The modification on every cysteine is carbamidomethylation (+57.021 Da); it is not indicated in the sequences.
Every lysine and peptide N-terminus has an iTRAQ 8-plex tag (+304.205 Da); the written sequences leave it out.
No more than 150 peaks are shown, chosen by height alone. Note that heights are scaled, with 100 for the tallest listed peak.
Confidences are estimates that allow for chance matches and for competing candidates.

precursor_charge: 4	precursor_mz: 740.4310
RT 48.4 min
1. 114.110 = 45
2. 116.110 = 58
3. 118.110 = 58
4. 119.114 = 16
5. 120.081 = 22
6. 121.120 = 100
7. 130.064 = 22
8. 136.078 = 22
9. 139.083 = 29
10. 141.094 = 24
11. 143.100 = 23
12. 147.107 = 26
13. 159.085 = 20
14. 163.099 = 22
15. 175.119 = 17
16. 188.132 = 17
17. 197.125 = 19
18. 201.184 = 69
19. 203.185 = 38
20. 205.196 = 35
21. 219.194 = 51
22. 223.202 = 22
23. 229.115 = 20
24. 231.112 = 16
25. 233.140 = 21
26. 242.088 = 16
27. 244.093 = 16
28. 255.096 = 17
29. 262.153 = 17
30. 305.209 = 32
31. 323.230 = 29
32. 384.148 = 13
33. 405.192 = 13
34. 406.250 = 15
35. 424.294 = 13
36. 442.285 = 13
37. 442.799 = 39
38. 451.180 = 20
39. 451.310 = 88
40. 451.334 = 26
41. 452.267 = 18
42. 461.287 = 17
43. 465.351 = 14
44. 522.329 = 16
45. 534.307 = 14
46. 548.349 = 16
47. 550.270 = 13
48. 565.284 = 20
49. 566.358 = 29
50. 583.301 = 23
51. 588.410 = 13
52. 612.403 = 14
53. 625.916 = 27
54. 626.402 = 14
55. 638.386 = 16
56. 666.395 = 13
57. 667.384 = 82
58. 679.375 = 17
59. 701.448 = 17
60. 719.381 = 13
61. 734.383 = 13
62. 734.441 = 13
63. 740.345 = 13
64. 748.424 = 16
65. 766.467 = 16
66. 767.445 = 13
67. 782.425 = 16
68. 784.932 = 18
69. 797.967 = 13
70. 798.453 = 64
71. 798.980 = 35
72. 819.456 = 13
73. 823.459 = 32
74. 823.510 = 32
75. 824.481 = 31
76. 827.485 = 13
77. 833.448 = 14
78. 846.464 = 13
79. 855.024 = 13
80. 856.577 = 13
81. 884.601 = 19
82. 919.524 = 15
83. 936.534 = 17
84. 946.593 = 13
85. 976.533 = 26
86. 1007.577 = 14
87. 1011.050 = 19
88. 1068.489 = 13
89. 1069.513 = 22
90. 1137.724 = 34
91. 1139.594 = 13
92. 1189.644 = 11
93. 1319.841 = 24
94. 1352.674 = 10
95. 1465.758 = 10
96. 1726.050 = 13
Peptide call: FKPGVISEELQDALGVTDK (99%)
Modified residues: only the fixed ones; Theoretical neutral mass: 2957.6842 Da; Intensity explained: 32%; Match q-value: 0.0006; Protein match: Zinc finger CCHC domain-containing protein 8 (ZCCHC8, A0ABI8AH28); Protein positions: 286-304; Stretches of unproven order: F1-K2, P3-V5, S7-E9, Q11-D12, A13-G15, T17-D18
Matched peaks: 451.310 -> y1, 667.384 -> y3, 766.467 -> y4, 442.799 -> b2++, 1137.724 -> b5, 625.916 -> b6++, 798.453 -> b9++, 855.024 -> b10++, 976.533 -> b12++, 919.524 -> y6-NH3, 1319.841 -> b7-H2O, 424.294 -> a1, 856.577 -> a2, 114.110 -> reporter, 116.110 -> reporter, 118.110 -> reporter, 119.114 -> reporter, 121.120 -> reporter

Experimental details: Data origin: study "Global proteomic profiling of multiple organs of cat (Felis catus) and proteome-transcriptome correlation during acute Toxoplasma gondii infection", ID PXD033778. The sample comes from Felis catus. The sample: time: 7 days post-infection. The sample was digested using trypsin. The experiment used TripleTOF 5600 as its mass spectrometer.